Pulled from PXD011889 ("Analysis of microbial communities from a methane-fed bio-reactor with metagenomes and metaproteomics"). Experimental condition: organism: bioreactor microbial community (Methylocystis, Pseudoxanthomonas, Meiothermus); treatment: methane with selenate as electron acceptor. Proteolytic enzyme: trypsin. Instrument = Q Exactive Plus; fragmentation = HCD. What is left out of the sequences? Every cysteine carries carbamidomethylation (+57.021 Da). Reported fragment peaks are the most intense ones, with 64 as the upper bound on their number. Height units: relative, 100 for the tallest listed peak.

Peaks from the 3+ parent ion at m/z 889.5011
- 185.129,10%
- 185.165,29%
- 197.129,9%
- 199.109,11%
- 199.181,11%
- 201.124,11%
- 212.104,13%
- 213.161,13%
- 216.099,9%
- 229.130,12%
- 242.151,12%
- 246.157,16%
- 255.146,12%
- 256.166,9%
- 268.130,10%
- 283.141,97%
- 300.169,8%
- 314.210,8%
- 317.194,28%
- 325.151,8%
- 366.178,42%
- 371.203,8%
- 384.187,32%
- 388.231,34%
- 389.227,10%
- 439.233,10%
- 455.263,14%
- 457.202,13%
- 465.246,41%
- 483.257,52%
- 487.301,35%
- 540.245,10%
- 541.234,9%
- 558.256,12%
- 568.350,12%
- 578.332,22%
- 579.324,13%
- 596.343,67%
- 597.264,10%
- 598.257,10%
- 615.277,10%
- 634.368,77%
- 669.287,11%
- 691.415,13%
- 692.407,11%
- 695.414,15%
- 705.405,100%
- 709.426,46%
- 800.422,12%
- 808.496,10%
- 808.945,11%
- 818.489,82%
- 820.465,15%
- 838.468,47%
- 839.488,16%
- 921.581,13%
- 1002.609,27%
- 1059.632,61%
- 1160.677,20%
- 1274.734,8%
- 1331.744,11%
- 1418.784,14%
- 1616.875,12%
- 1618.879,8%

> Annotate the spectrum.
246.157 y2, 317.194 y3, 388.231 y4, 487.301 y5, 634.368 y6, 705.405 y7, 818.489 y8, 1002.609 y10, 1059.632 y11, 1160.677 y12, 1274.734 y13, 1331.744 y14, 1418.784 y15, 1616.875 y17, 808.945 y17(2+), 185.129 b2, 695.414 b7, 808.496 b8, 921.581 b9, 229.130 y2-17, 300.169 y3-17, 371.203 y4-17, 800.422 y17-17(2+), 579.324 b6-17, 185.165 int. VL-28, 199.109 int. PT, 201.124 int. TV, 213.161 int. VL, 216.099 int. NT, 242.151 int. GIA, 256.166 int. ALA, 314.210 int. TVL, 457.202 int. PTSGN, 558.256 int. PTSGNT

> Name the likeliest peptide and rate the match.
IAPGRTVLIEPTSGNTGIALAFVAAAR
Probability: 99%
Lower-ranked matches: none in contention

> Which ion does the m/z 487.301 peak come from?
At m/z 487.301 the ion is y5, which denotes the last 5 residues (VAAAR), charge 1+.

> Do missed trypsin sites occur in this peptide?
The peptide has 1, after R5.

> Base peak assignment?
That peak, m/z 705.405, is y7: the last 7 residues (AFVAAAR), charge 1+.

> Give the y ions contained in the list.
y2, y3, y4, y5, y6, y7, y8, y10, y11, y12, y13, y14, y15 and y17.